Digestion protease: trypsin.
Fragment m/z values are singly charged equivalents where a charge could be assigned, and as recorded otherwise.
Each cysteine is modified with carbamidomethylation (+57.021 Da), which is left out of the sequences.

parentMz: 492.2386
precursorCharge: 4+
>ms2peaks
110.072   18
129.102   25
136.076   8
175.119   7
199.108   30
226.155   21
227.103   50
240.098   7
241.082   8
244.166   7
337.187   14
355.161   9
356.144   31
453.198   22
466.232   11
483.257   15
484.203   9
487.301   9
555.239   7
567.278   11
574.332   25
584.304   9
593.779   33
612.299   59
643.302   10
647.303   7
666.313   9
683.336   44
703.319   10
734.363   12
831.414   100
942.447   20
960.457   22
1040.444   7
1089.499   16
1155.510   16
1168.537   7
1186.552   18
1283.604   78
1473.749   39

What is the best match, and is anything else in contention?
KPEQEAPPEEPCSSRPK
Chance of being right: 0.99

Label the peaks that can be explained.
y1-H2O+ (129.102), int. PE-CO (199.108), b2+ (226.155), int. PE (227.103), y2+ (244.166), b3-H2O+ (337.187), int. PEQ (355.161), int. PEE (356.144), int. PPEE (453.198), b4-NH3+ (466.232), b4+ (483.257), int. PEQE (484.203), y4+ (487.301), int. PEQEA (555.239), y5+ (574.332), a5+ (584.304), y10++ (593.779), b5+ (612.299), b6-NH3+ (666.313), b6+ (683.336), y6+ (734.363), y7+ (831.414), y8-H2O+ (942.447), y8+ (960.457), y9+ (1089.499), y10-H2O+ (1168.537), y10+ (1186.552), y11+ (1283.604)